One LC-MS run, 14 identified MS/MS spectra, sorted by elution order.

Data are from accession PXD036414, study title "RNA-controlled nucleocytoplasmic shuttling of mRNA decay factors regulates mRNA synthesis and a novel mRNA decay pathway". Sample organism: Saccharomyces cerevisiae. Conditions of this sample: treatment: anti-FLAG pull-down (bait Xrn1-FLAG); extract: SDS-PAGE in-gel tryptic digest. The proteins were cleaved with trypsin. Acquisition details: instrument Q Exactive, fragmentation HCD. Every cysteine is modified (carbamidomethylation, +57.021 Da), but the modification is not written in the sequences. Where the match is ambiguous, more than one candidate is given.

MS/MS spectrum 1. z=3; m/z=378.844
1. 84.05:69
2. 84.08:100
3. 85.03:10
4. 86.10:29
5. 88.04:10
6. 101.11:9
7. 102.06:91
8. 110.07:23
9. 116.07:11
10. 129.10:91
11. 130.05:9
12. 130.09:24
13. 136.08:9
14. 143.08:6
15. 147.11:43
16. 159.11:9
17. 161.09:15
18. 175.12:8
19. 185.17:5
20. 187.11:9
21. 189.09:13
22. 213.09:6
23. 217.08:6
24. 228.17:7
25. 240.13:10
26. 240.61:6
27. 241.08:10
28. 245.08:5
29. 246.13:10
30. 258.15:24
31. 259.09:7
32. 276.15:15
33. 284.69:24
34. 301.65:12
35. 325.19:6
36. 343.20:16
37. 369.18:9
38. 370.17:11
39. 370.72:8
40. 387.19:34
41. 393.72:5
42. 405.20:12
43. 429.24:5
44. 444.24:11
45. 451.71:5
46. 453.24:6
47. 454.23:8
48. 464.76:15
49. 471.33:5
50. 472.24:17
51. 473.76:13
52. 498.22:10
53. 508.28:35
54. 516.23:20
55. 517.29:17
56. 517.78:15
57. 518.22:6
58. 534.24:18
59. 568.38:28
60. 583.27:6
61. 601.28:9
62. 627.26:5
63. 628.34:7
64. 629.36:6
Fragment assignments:
84.05	imm(E-H2O)
84.08	imm(K-NH3)
88.04	imm(D)
101.11	a1
102.06	imm(E)
129.10	y1-H2O
130.09	y1-NH3
147.11	y1
228.17	b2
258.15	y2-H2O
276.15	y2
325.19	b3-H2O
343.20	b3
387.19	y3-H2O
405.20	y3
444.24	a4
454.23	b4-H2O
472.24	b4
516.23	y4-H2O
534.24	y4
583.27	b5-H2O
601.28	b5
What it could be:
1. KVDEEEEEK - 0.99
Explained intensity: 58%

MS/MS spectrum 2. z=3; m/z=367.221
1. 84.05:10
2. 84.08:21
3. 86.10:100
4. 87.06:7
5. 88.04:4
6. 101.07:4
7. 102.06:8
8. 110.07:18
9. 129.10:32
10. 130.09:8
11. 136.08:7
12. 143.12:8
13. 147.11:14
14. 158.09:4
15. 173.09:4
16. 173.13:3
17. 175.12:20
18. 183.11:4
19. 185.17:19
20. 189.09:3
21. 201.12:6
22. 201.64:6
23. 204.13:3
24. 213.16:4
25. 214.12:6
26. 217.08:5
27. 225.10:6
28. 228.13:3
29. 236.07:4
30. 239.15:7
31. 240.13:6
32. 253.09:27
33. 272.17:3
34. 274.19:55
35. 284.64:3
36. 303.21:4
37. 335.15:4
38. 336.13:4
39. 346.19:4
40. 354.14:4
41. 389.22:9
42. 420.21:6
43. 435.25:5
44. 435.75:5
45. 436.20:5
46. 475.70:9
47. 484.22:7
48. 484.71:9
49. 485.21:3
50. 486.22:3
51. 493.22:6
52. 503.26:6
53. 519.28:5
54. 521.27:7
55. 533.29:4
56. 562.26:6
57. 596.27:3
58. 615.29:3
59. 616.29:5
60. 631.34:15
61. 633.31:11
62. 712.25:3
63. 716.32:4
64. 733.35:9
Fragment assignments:
84.05	imm(Q-NH3)
84.08	imm(K-NH3)
86.10	imm(L/I)
101.07	imm(Q)
129.10	y1-H2O
130.09	y1-NH3
147.11	y1
173.09	y4-NH3++
185.17	a2
213.16	b2
435.25	y9-H2O++
435.75	y9-H2O++ 13C
631.34	y7
What it could be:
1. LVQKPTAAGSK - 0.90
Explained intensity: 39%
Another precursor seems to contribute: LDHTENDVR [z=3] - y1 175.12, y2 274.19, y3 389.22, y4 503.26, b5 596.27, y6 733.35

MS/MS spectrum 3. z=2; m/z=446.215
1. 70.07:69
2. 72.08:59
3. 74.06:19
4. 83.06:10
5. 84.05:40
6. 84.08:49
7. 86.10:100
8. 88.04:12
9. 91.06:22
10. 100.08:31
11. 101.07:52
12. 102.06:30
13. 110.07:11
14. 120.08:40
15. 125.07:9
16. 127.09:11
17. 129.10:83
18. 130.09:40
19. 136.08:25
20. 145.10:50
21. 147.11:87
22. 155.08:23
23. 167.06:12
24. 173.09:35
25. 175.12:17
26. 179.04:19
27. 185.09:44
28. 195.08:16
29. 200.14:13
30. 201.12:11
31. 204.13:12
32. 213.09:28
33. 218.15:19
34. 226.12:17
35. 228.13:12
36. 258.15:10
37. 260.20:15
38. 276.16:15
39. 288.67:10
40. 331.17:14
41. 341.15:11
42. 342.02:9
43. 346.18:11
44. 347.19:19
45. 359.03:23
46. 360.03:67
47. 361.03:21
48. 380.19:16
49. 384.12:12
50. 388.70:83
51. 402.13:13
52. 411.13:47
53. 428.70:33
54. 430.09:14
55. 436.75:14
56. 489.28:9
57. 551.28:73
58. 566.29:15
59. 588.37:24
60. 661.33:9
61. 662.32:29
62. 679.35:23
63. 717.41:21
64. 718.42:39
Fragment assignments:
70.07	imm(P)
84.05	imm(E-H2O)
84.08	imm(K-NH3)
88.04	a1
101.07	imm(Q)
102.06	imm(E)
120.08	imm(F)
129.10	y1-H2O
130.09	y1-NH3
147.11	y1
185.09	a2
195.08	b2-H2O
213.09	b2
258.15	y2-H2O
276.16	y2
331.17	y6-H2O++
341.15	b3
347.19	y3
380.19	y7-NH3++
388.70	y7++
551.28	y5
661.33	y6-H2O
662.32	y6-NH3
679.35	y6
What it could be:
1. DPQGFAEK - 0.99
Explained intensity: 49%

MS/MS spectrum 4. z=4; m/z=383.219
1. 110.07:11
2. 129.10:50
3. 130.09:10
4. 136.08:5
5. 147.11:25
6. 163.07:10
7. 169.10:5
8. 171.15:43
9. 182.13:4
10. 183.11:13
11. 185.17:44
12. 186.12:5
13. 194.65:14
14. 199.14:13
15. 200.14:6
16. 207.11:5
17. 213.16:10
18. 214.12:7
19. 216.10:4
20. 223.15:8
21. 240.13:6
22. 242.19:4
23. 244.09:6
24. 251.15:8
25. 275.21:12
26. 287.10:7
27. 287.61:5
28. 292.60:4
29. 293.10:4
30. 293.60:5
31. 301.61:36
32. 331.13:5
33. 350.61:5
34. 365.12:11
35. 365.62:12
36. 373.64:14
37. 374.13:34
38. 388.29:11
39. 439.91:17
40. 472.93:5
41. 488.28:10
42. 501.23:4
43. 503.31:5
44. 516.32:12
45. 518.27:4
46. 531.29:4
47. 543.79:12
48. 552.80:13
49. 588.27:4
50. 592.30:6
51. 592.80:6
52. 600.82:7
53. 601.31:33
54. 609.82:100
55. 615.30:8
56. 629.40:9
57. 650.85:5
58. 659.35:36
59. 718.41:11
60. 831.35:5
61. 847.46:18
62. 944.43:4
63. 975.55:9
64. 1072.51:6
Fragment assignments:
129.10	y1-H2O
130.09	y1-NH3
147.11	y1
171.15	internal VV-CO
185.17	a2
186.12	internal VN-CO
194.65	y3++
199.14	internal VV
213.16	b2
214.12	internal VN
216.10	internal SQ
242.19	internal LK
244.09	internal NE
275.21	y2
331.13	internal SQD
388.29	y3
439.91	y11+++
472.93	y12+++
488.28	y8++
501.23	internal NEKE
503.31	y4
543.79	y9-H2O++
552.80	y9++
600.82	y10-H2O++
601.31	y10-NH3++
609.82	y10++
650.85	y11-NH3++
659.35	y11++
718.41	y6
847.46	y7
975.55	y8
What it could be:
1. IVVNEKESQDLKK - 0.99
Explained intensity: 65%

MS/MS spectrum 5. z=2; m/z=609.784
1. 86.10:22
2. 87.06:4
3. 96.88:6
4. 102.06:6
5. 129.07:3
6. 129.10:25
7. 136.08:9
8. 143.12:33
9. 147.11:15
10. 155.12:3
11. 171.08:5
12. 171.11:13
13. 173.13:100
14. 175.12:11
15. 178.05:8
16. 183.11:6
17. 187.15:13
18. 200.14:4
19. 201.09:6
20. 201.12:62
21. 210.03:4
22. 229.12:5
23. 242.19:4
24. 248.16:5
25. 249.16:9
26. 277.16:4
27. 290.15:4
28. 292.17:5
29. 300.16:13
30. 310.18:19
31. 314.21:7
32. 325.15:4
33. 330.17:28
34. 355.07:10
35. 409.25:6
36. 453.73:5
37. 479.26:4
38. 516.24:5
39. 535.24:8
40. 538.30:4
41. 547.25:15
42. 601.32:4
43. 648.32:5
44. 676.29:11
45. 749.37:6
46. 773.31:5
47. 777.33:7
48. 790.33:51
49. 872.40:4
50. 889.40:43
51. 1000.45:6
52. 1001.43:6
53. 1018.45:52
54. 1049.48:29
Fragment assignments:
86.10	imm(L/I)
87.06	imm(N)
102.06	imm(E)
173.13	a2
175.12	y1
183.11	b2-H2O
201.12	b2
229.12	internal EV
290.15	y2
330.17	b3
547.25	y4
676.29	y5
773.31	y6-NH3
790.33	y6
889.40	y7
1018.45	y8
What it could be:
1. SIEVNEEQDR - 0.99
Explained intensity: 57%

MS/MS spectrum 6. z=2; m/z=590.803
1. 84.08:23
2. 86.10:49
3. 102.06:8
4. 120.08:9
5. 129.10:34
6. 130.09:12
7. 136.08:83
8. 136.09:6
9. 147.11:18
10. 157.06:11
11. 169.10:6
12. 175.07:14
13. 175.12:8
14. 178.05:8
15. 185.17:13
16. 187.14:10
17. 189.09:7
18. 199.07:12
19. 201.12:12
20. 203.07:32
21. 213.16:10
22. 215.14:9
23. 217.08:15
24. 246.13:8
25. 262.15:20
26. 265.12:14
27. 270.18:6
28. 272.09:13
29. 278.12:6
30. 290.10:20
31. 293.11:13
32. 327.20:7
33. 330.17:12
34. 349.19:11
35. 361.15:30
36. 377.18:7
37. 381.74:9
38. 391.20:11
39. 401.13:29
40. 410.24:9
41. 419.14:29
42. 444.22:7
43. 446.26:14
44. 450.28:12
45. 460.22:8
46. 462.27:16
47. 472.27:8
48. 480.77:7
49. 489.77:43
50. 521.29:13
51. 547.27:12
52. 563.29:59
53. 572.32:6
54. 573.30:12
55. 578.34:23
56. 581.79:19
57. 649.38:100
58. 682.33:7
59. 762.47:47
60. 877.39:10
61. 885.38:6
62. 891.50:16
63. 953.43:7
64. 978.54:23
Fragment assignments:
84.08	imm(K-NH3)
86.10	imm(L/I)
102.06	imm(E)
120.08	imm(F)
129.10	y1-H2O
130.09	y1-NH3
147.11	y1
175.07	a2
189.09	internal SE-CO
199.07	internal SE-H2O
203.07	b2
217.08	internal SE
272.09	b3-H2O
290.10	b3
330.17	internal SEI
381.74	y6++
401.13	b4-H2O
419.14	b4
446.26	y7++
450.28	y3
480.77	y8-H2O++
489.77	y8++
578.34	y4
581.79	prec-H2O++
649.38	y5
762.47	y6
891.50	y7
978.54	y8
What it could be:
1. SDSEIAQFRK - 0.99
Explained intensity: 57%

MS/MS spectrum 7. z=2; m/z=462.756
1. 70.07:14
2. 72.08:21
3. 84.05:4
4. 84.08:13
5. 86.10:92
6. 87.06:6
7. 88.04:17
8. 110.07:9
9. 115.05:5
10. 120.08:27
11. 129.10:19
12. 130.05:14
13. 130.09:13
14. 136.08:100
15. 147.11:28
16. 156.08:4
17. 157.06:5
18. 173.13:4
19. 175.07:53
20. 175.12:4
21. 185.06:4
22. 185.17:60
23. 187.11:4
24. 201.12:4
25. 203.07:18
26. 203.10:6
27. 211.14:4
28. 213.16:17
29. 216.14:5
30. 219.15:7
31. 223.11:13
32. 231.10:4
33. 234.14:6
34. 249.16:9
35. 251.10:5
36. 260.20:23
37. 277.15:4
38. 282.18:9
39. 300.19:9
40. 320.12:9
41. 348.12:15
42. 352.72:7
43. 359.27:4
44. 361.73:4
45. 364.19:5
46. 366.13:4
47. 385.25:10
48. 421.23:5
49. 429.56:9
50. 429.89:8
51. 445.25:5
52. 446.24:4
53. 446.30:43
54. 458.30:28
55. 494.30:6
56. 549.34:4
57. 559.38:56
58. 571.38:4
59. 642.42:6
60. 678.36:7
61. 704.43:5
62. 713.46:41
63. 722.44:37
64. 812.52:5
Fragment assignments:
72.08	imm(V)
84.08	imm(K-NH3)
86.10	imm(L/I)
88.04	a1
129.10	y1-H2O
130.09	y1-NH3
136.08	imm(Y)
147.11	y1
173.13	internal LS-CO
175.07	a2
185.06	b2-H2O
185.17	internal VI-CO
187.11	internal SV
201.12	internal LS
203.07	b2
213.16	internal VI
223.11	internal SY-CO
249.16	internal YL-CO
251.10	internal SY
260.20	y2
277.15	internal YL
282.18	internal LSV-H2O
300.19	internal LSV
348.12	b3-H2O
352.72	y6-H2O++
359.27	y3
361.73	y6++
364.19	internal SYL
366.13	b3
446.30	y4
559.38	y5
704.43	y6-H2O
722.44	y6
What it could be:
1. DSYLSVIK - 0.99
Explained intensity: 73%

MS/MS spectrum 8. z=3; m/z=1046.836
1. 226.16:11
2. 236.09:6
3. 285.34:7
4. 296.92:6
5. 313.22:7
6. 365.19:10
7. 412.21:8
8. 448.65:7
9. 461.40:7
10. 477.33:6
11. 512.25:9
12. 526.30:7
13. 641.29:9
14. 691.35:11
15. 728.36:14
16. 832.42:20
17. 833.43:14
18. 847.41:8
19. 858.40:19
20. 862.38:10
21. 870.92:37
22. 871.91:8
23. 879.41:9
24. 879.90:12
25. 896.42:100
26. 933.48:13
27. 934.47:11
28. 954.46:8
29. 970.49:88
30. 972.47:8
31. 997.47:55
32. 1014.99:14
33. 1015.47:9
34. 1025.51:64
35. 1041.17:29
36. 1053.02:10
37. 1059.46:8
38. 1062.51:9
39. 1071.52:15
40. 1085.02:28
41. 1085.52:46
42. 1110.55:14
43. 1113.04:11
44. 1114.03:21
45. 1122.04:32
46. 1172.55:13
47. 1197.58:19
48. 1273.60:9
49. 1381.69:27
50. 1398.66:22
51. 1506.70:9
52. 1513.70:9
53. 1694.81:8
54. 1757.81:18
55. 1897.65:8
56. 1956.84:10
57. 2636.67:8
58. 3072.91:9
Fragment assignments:
226.16	internal PK
313.22	b3
365.19	y3
512.25	y4
641.29	y5
691.35	b13++
728.36	b7
832.42	y8-CH4SO
847.41	y16-CH4SO++
870.92	b16++
879.41	y16++
896.42	y8
970.49	b9
997.47	y9
1014.99	b19++
1025.51	prec-CH4SO+++
1041.17	prec-NH3+++
1062.51	b20-H2O++
1071.52	b20++
1085.02	y20++
1085.52	y20++ 13C
1110.55	y10
1113.04	b21-H2O++
1122.04	b21++
1197.58	y11
1381.69	b13
1398.66	y13
1513.70	y14
1757.81	y16
What it could be:
1. KAIENGDEIPKGEPFDSNSITPGTEFM(ox)AK - 0.90
Explained intensity: 73%

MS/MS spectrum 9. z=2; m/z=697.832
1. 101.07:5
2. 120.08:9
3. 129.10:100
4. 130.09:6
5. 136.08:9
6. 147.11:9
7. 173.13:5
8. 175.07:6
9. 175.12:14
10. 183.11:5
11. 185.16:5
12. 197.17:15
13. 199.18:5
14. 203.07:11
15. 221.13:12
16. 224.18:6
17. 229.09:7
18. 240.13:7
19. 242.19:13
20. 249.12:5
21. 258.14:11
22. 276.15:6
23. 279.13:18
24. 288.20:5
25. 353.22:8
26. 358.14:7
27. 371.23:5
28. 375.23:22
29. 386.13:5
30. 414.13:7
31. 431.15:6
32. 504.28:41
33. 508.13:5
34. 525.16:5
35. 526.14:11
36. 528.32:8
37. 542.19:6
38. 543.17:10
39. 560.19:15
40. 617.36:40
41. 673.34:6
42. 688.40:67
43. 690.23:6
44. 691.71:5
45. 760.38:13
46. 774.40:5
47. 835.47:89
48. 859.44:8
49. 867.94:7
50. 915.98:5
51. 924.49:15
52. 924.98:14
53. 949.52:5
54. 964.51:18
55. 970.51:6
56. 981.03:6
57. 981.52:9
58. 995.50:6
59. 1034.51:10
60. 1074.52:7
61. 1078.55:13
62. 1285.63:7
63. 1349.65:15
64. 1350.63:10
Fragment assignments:
120.08	imm(F)
175.07	a2
175.12	y1
203.07	b2
229.09	internal NN
288.20	y2
358.14	internal NNE
375.23	y3
414.13	b4-NH3
431.15	b4
504.28	y4
542.19	b5-H2O
543.17	b5-NH3
560.19	b5
617.36	y5
688.40	y6
835.47	y7
964.51	y8
1078.55	y9
What it could be:
1. SDNNEFAIESIR - 0.99
Explained intensity: 46%

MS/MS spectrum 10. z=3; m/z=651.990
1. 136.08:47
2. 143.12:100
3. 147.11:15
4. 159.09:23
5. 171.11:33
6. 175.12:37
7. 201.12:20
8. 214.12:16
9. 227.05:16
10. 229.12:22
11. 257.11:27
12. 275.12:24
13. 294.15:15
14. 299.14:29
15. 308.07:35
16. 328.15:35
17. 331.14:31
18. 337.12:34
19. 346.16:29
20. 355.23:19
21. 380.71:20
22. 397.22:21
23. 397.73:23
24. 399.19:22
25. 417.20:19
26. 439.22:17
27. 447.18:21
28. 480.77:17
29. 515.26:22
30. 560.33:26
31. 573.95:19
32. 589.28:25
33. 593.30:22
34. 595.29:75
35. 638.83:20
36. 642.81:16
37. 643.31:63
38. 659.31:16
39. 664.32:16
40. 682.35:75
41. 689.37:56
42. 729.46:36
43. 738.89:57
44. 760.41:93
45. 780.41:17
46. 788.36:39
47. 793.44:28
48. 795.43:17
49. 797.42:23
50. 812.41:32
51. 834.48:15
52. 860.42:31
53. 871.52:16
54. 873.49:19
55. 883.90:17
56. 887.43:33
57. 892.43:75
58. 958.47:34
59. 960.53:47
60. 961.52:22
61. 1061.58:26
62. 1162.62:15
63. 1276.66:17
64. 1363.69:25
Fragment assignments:
143.12	a2
159.09	imm(W)
171.11	b2
175.12	y1
201.12	internal LS
308.07	internal CM(ox)
331.14	b3
380.71	y6++
480.77	y8++
560.33	y4
595.29	y15+++
638.83	y11++
682.35	y12++
689.37	y5
738.89	y13++
760.41	y6
780.41	y14-CH4SO++
812.41	y14++
860.42	y15-CH4SO++
873.49	y7
883.90	y15-NH3++
892.43	y15++
960.53	y8
1061.58	y9
1162.62	y10
1276.66	y11
1363.69	y12
What it could be:
1. AVCM(ox)LSNTTSIAEAWKR - 0.99
Explained intensity: 53%

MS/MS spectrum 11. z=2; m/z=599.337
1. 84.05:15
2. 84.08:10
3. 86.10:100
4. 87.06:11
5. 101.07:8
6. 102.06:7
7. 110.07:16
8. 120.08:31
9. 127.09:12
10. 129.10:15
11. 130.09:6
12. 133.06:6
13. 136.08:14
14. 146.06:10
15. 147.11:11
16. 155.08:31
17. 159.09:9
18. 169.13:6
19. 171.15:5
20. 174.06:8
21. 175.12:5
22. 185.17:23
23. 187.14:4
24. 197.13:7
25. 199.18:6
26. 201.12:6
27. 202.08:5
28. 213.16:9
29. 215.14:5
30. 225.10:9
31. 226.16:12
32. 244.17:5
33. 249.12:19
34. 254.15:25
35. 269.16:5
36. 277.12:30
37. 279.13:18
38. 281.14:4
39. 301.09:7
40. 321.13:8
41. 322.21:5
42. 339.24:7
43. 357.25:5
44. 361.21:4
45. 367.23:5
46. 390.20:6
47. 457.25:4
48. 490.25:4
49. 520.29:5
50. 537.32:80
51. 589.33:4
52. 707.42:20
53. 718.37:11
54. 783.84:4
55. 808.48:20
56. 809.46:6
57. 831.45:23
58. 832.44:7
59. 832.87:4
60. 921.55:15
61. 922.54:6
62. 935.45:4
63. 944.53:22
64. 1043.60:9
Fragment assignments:
84.05	imm(E-H2O)
84.08	imm(K-NH3)
86.10	imm(L/I)
102.06	imm(E)
127.09	a2
129.10	y1-H2O
130.09	y1-NH3
147.11	y1
155.08	b2
226.16	a3
254.15	b3
339.24	a4
361.21	y3
367.23	b4
490.25	y4
589.33	y5
718.37	y6
831.45	y7
944.53	y8
1043.60	y9
What it could be:
1. GPVLLEVEVDK - 0.90
Explained intensity: 40%

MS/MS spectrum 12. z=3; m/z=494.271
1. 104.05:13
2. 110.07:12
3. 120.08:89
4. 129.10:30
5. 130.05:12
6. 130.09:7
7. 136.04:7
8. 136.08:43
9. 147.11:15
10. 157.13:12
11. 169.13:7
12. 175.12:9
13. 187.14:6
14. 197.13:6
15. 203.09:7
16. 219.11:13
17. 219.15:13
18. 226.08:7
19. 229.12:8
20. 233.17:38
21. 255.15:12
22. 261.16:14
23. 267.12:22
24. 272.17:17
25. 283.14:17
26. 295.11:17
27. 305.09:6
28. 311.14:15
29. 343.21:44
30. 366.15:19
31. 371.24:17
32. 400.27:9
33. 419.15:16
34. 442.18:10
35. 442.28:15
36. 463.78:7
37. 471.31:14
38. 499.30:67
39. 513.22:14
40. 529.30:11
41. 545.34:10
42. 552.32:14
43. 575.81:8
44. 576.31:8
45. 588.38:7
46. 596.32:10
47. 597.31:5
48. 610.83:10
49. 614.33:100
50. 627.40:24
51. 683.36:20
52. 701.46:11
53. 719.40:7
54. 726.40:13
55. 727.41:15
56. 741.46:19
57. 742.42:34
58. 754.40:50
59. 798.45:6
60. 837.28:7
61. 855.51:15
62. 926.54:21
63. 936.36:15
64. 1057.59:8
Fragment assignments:
104.05	imm(M)
120.08	imm(F)
136.08	imm(Y)
175.12	y1
203.09	internal MA
229.12	internal ID
233.17	internal IF-CO
255.15	y2-NH3
261.16	internal IF
267.12	internal YM-CO
272.17	y2
283.14	internal FY-CO
295.11	internal YM
311.14	internal FY
343.21	y3
366.15	internal YMA
442.18	internal FYM
442.28	y4
499.30	y5
513.22	internal FYMA
552.32	b4
596.32	y6-H2O
614.33	y6
683.36	b5
726.40	a6
727.41	y7
754.40	b6
798.45	y8
What it could be:
1. KIFYMAIDGVAPR - 0.99
Explained intensity: 62%

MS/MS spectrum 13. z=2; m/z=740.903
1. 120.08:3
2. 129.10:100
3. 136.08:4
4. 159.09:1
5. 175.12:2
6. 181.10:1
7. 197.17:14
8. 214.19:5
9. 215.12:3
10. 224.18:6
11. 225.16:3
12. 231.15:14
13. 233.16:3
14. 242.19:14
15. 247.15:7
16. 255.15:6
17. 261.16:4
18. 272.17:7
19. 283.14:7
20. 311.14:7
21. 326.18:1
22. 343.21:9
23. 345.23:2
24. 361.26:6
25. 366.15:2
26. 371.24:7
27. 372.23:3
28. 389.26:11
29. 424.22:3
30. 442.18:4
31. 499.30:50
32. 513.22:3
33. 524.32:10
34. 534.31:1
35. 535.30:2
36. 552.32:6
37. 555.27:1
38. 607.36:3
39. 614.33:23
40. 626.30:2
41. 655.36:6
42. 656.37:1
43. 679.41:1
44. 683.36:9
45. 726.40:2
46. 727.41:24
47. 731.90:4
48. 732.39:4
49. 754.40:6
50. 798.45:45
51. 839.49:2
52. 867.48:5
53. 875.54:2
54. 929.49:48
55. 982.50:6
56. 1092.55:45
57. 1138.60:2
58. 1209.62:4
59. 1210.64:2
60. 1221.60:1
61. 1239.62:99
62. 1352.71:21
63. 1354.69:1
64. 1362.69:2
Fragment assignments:
120.08	imm(F)
136.08	imm(Y)
175.12	y1
214.19	a2
224.18	b2-H2O
225.16	b2-NH3
233.16	internal IF-CO
242.19	b2
255.15	y2-NH3
261.16	internal IF
272.17	y2
283.14	internal FY-CO
311.14	internal FY
326.18	y3-NH3
343.21	y3
361.26	a3
366.15	internal YMA
371.24	b3-H2O
372.23	b3-NH3
389.26	b3
424.22	internal IFY
442.18	internal FYM
499.30	y5
513.22	internal FYMA
524.32	a4
534.31	b4-H2O
552.32	b4
555.27	internal IFYM
614.33	y6
655.36	a5
683.36	b5
726.40	a6
727.41	y7
731.90	prec-H2O++
732.39	prec-NH3++
754.40	b6
798.45	y8
839.49	a7
867.48	b7
929.49	y9
982.50	b8
1092.55	y10
1138.60	b10
1209.62	b11
1221.60	y11-H2O
1239.62	y11
1352.71	y12
What it could be:
1. KIFYMAIDGVAPR - 0.99
Explained intensity: 77%

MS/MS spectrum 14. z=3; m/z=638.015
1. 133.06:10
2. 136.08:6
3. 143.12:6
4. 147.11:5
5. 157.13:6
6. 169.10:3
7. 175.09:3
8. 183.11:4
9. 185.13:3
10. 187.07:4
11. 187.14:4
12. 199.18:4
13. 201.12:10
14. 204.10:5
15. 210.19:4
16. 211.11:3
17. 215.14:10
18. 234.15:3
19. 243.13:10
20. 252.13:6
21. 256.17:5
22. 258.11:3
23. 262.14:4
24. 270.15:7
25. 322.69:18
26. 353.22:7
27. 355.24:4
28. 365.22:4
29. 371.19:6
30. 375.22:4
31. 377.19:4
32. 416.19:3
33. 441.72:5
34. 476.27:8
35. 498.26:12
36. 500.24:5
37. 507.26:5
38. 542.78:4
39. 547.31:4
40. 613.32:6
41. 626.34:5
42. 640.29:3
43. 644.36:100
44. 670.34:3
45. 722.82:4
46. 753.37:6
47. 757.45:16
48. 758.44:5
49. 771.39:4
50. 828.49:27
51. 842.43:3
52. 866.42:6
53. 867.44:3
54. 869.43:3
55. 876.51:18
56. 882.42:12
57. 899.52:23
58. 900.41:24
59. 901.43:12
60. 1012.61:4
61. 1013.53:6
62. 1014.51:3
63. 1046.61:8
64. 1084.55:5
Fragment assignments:
147.11	y1
157.13	internal IA-CO
169.10	internal PA
185.13	internal IA
215.14	a2
243.13	b2
252.13	internal PAT-H2O
256.17	internal IAA
258.11	internal EQ
262.14	y2
270.15	internal PAT
322.69	y6++
353.22	internal AAIP
371.19	b3
375.22	y3
476.27	y4
498.26	internal PATID
500.24	b4
547.31	y5
613.32	b5
644.36	y6
670.34	b6
753.37	b7-H2O
757.45	y7
771.39	b7
828.49	y8
882.42	b8-H2O
899.52	y9
1012.61	y10
1013.53	b9
1084.55	b10
What it could be:
1. IEQELGTEIAAIPATIDK - 0.99
Explained intensity: 64%